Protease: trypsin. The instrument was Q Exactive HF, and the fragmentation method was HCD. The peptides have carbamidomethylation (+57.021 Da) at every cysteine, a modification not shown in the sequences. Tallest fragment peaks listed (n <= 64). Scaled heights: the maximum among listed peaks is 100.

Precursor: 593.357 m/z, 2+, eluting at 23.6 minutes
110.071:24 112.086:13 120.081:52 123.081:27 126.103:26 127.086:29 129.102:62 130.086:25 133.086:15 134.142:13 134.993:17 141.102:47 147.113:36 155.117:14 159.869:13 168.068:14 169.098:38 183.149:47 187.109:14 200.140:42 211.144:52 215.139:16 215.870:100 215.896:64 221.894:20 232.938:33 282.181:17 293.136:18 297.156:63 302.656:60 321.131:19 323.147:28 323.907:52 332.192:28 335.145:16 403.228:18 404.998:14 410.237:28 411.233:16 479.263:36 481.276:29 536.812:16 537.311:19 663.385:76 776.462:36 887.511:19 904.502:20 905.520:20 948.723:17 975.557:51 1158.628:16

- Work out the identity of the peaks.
  147.113,y1
332.192,y3
479.263,y4
663.385,y6
776.462,y7
975.557,y9
536.812,y10²⁺
211.144,b2
282.181,b3
410.237,b4
129.102,y1-H2O
130.086,y1-NH3
887.511,y8-NH3
183.149,a2
297.156,int(PAQ)
481.276,int(PAQIA)
120.081,imm. F
537.311,y10²⁺ iso1

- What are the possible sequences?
  LPAQIAIFGQK [very strong, 99%]

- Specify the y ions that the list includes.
  y1, y3, y4, y6, y7, y9 and y10.

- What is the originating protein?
  Plastid lipid-associated protein/fibrillin conserved domain-containing protein (LOC100840444, I1I6H9), residues 266 to 276.

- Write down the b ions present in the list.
  b2, b3 and b4.

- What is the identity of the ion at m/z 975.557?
  mz=975.557; ion=y9; description=the last 9 residues (AQIAIFGQK), charge 1+